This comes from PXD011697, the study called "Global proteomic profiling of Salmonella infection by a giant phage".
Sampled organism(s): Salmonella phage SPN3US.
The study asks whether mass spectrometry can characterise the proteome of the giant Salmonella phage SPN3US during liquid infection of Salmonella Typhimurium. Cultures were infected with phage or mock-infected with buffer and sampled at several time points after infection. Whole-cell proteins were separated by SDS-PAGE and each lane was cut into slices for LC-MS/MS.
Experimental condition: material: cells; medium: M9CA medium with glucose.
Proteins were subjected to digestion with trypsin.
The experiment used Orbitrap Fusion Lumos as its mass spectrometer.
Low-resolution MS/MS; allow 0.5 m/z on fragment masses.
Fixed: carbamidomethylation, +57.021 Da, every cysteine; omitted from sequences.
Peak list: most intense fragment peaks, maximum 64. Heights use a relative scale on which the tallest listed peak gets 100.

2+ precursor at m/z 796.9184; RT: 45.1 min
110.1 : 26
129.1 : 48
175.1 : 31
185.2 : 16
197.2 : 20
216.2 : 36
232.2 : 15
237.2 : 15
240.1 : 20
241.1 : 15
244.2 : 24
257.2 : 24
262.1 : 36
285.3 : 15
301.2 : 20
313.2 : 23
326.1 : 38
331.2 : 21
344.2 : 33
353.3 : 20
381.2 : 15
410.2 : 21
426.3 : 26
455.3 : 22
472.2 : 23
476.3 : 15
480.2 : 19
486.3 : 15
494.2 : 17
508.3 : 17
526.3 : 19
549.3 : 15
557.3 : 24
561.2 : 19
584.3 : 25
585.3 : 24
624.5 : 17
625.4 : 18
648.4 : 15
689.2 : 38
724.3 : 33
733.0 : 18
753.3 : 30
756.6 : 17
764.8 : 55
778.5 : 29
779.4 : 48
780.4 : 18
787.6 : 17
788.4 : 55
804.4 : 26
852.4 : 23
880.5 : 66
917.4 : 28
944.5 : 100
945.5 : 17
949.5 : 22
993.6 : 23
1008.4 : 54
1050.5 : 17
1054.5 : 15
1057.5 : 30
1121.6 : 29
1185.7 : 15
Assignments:
- y1, 175.1
- b2, 216.2
- y2, 232.2
- b3-H2O, 326.1
- b3, 344.2
- b4-NH3, 455.3
- b4, 472.2
- y9 2+, 476.3
- y5, 549.3
- a5, 557.3
- b6-NH3, 625.4
- y13 2+, 689.2
- y7, 753.3
- precursor-H2O 2+, 788.4
- y8, 852.4
- b9-NH3, 880.5
- y10, 1008.4
- y11, 1121.6
Candidate: SKQQIGVVGM[+15.9949]AVM[+15.9949]GR 99%
Formula: C65H117N21O21S2; Precursor mass error: +3.0 ppm; Share of listed intensity explained: 34%; Cleavages seen: 10 of 14; Neutral mass: 1591.822 Da